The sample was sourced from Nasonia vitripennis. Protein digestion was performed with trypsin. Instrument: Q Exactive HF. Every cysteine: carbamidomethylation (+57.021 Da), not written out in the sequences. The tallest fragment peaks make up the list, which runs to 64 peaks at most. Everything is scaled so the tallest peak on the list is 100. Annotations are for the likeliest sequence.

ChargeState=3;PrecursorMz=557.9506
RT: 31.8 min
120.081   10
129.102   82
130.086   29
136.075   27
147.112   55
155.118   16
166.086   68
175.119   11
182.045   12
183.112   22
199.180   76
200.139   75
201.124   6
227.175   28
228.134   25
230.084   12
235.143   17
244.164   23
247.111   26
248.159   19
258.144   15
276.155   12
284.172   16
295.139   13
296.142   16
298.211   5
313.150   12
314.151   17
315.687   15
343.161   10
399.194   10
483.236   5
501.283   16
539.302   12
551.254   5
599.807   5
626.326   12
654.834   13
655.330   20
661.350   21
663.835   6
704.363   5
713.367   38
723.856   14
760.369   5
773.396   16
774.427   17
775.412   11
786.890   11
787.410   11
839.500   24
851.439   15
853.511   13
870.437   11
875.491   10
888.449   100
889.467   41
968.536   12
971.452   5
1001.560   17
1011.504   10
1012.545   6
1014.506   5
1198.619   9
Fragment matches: {"129.102": "y1-H2O", "147.112": "y1", "713.367": "y13^2+", "130.086": "y1-NH3", "247.111": "b2", "183.112": "b2-CH4SO", "661.350": "y6", "655.330": "y12-NH3^2+", "248.159": "y2", "774.427": "y7", "654.834": "y12-H2O^2+", "786.890": "y14^2+", "1011.504": "b9", "875.491": "y8", "1198.619": "y11", "1012.545": "y9", "663.835": "y12^2+", "704.363": "y13-H2O^2+", "599.807": "y11^2+"}
First choice: VM(ox)VQGEHTIGLNETK
ID confidence: high, 99%
Calculated mass: 1670.8298 Da
Explained intensity: 31%
Bonds covered: 10 of 14
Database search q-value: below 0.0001
Precursor neutral mass: 1670.830 Da